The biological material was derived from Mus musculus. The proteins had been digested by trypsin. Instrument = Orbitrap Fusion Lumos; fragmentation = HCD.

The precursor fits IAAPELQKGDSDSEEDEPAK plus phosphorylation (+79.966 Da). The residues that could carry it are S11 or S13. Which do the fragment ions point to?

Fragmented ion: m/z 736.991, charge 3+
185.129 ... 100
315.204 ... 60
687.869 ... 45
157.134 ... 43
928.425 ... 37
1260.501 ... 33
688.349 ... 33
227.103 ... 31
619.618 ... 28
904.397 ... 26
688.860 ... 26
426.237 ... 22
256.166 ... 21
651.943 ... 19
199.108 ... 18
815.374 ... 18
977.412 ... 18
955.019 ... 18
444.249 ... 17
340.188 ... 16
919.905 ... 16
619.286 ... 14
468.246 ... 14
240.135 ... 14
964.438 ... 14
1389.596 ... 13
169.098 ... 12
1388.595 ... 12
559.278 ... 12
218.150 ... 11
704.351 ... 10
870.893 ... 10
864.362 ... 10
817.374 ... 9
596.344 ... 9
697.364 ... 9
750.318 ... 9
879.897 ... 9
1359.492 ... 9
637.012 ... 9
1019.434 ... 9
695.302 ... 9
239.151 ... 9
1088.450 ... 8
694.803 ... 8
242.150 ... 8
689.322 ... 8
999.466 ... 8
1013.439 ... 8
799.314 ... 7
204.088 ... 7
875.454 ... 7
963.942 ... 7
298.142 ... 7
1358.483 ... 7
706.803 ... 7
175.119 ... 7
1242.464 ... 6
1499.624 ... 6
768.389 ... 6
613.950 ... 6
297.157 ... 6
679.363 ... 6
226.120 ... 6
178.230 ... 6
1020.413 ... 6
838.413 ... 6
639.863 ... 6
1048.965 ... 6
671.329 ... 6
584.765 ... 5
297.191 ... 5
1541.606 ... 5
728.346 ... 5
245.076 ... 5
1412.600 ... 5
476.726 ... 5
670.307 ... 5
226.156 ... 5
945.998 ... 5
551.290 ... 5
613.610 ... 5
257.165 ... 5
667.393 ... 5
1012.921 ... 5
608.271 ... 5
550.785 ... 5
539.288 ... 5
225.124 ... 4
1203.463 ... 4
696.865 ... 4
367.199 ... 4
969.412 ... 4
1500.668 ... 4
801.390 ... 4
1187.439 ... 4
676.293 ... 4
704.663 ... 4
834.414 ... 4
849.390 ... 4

S11 is the site: IAAPELQKGDS(ph)DSEEDEPAK. The observation of y8 at 904.397 and y9 at 1019.434 is consistent with S11 and inconsistent with S13.

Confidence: 98%
Assigned peaks: [(157.134, "a2"), (169.098, "int. AP"), (185.129, "b2"), (199.108, "int. PE-CO"), (218.150, "y2"), (227.103, "int. PE"), (240.135, "int. AAP"), (242.150, "int. LQ"), (256.166, "b3"), (257.165, "int. QK"), (298.142, "int. APE"), (315.204, "y3"), (340.188, "int. PEL"), (426.237, "y4-H2O"), (444.249, "y4"), (468.246, "int. PELQ"), (559.278, "y5"), (596.344, "int. PELQK"), (651.943, "y17³⁺"), (670.307, "y6-H2O"), (694.803, "y13-H3PO4²⁺"), (695.302, "y13-H3PO4²⁺ M+1"), (799.314, "y14-NH3²⁺"), (815.374, "y15-H3PO4²⁺"), (817.374, "y7"), (864.362, "y15²⁺"), (879.897, "y16-H3PO4²⁺"), (904.397, "y8"), (928.425, "y17-H3PO4²⁺"), (963.942, "y18-H3PO4²⁺"), (964.438, "y18-H3PO4²⁺ M+1"), (977.412, "y17²⁺"), (999.466, "y19-H3PO4²⁺"), (1012.921, "y18²⁺"), (1019.434, "y9"), (1088.450, "y10-H3PO4"), (1203.463, "y11-H3PO4"), (1260.501, "y12-H3PO4"), (1358.483, "y12"), (1359.492, "y12 M+1"), (1388.595, "y13-H3PO4"), (1389.596, "y13-H3PO4 M+1")]